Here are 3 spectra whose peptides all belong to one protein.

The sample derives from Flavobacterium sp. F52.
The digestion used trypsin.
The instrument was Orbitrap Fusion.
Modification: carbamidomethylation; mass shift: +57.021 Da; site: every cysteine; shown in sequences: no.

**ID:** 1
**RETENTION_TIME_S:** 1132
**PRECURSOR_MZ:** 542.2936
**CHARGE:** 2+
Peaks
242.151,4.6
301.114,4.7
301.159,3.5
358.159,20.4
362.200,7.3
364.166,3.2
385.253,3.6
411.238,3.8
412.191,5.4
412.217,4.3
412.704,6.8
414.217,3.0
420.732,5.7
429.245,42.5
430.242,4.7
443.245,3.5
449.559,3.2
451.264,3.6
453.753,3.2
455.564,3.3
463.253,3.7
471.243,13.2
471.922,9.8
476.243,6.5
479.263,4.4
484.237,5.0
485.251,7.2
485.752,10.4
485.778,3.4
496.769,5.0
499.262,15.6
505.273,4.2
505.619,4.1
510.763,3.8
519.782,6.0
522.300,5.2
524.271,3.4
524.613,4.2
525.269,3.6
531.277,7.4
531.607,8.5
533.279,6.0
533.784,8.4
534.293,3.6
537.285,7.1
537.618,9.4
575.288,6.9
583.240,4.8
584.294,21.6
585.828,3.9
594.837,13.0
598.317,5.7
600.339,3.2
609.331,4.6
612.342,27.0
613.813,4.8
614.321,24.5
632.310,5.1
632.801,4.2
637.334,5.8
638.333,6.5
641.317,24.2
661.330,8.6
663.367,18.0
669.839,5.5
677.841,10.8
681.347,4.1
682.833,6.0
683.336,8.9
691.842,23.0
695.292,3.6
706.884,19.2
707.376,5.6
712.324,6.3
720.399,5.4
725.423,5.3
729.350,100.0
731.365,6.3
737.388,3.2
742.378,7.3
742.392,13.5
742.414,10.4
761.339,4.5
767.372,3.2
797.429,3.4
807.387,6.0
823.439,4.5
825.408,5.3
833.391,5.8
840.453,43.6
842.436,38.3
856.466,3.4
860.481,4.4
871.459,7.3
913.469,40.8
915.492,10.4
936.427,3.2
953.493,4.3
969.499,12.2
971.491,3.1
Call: GIAIDANPNAK
Confidence in the match: 99%
Peak assignments: b3 242.151, DAN internal 301.114, y4-NH3 412.217, y4 429.245, y10-NH3++ 505.273, prec-H2O++ 533.279, prec-NH3++ 533.784, y6 614.321, b7-H2O 637.334, y7-NH3 712.324, y7 729.350, y8-NH3 825.408, y8 842.436, y9 913.469

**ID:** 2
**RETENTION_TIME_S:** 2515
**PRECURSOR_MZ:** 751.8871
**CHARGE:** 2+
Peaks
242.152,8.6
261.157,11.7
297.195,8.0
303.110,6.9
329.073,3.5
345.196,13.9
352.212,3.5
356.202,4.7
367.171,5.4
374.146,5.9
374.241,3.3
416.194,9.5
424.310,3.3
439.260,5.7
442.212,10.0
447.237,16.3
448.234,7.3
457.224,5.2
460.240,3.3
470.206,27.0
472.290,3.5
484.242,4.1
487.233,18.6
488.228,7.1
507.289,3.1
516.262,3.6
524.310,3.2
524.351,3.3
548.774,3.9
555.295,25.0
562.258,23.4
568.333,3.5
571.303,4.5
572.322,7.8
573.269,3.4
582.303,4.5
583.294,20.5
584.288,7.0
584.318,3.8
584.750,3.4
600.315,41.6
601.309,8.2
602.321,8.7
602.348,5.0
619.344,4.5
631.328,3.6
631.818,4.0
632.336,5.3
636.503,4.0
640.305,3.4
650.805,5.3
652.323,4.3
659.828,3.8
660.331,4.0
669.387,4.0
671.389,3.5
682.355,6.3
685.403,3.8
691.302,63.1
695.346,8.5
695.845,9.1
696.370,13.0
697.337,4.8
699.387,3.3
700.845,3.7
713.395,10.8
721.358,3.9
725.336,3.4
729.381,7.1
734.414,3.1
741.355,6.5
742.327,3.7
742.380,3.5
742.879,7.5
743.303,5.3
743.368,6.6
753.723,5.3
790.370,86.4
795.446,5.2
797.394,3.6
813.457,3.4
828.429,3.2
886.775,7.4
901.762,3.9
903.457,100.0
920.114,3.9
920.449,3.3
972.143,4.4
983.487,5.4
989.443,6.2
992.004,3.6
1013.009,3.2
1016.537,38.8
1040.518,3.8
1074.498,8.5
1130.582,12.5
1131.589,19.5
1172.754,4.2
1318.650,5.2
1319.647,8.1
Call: LAGMNLLVEDWGGK
Confidence in the match: 99%
Peak assignments: b3 242.152, y3 261.157, GMN internal 303.110, AGMN internal 374.146, GMNL internal 416.194, y4 447.237, b5-NH3 470.206, b5 487.233, y5 562.258, a6 572.322, b6-H2O 582.303, b6-NH3 583.294, b6 600.315, y11++ 631.328, y12++ 659.828, y12++ iso1 660.331, a7 685.403, y6 691.302, y13++ 695.346, y13++ iso1 695.845, b7-NH3 696.370, b7 713.395, prec-H2O++ 742.879, prec-NH3++ 743.368, y7 790.370, b8-NH3 795.446, y8 903.457, y9 1016.537, y10 1130.582, y12 1318.650, y12 iso1 1319.647

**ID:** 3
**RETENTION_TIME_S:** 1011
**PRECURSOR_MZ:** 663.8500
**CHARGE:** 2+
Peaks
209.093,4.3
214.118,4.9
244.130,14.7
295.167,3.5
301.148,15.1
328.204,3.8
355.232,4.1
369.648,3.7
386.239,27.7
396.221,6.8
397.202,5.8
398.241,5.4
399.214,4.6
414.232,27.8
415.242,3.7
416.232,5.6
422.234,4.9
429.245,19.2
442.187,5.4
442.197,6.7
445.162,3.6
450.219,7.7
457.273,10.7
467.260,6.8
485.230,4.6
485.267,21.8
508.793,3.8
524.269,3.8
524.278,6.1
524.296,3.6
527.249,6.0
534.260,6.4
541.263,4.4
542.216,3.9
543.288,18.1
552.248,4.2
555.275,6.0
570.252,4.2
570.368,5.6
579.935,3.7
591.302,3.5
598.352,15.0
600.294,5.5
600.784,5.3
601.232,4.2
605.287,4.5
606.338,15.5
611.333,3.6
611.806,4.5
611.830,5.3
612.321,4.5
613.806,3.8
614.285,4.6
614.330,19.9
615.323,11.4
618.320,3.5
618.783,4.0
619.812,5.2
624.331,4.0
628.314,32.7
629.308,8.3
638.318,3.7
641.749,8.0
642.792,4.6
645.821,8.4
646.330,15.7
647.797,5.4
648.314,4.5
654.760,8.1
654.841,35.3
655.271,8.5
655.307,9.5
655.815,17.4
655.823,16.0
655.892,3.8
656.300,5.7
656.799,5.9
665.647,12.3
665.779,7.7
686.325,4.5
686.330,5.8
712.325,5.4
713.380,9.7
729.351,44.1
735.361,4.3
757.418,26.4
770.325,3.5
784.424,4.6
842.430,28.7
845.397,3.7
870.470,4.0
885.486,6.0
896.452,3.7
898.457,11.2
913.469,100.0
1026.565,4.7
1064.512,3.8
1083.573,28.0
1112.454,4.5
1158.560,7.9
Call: DKGIAIDANPNAK
Confidence in the match: 99%
Peak assignments: b2 244.130, b3 301.148, GIAI internal 355.232, a4 386.239, b4-H2O 396.221, b4-NH3 397.202, b4 414.232, y4 429.245, a5 457.273, b5-H2O 467.260, b5 485.267, y5 543.288, b11++ 555.275, b6 598.352, y12++ 606.338, y6 614.330, prec-H2O++ 654.841, y7-NH3 712.325, b7 713.380, y7 729.351, b8 784.424, y8 842.430, a9 870.470, y9-NH3 896.452, b9 898.457, y9 913.469, y10 1026.565, y11 1083.573

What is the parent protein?
Translation initiation factor IF-2 (infB, A0A444VUC0, Flavobacterium anhuiense).

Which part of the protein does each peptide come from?
DKGIAIDANPNAK (29-41), GIAIDANPNAK (31-41), LAGMNLLVEDWGGK (582-595).

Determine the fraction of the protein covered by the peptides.
The covered part amounts to 27 of 958 residues (3%).